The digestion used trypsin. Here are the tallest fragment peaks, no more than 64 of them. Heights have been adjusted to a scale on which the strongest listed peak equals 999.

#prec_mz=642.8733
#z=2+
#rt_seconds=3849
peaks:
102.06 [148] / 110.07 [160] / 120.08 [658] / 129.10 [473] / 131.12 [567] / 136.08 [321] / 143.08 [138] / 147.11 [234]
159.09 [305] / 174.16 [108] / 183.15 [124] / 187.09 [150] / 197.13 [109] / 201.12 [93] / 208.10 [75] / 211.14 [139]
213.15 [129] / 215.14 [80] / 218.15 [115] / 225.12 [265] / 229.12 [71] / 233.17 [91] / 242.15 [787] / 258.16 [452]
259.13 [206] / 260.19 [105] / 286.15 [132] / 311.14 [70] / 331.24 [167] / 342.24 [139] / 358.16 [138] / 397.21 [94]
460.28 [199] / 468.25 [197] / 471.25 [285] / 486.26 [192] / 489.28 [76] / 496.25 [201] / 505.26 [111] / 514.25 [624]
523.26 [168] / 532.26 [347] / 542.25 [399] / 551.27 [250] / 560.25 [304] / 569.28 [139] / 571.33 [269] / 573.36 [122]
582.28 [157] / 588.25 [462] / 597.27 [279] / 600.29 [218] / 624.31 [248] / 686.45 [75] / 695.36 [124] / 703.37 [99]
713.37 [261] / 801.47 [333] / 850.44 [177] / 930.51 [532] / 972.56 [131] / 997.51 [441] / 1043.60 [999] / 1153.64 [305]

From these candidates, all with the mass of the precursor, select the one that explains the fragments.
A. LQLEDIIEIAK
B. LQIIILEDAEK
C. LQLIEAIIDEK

A, LQLEDIIEIAK. How many b and y ions match? 10 for A, 4 for B and 4 for C.

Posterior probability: 99%
Assigned peaks:
y1: 147.11
y2: 218.15
y3: 331.24
y4: 460.28
y5: 573.36
y6: 686.45
y7: 801.47
y8: 930.51
y9: 1043.60
b2: 242.15
y1-H2O: 129.10
y2-NH3: 201.12
y10-H2O: 1153.64
b2-NH3: 225.12
b5-NH3: 582.28
b6-NH3: 695.36
int(LED): 358.16
int(LEDI): 471.25
imm E: 102.06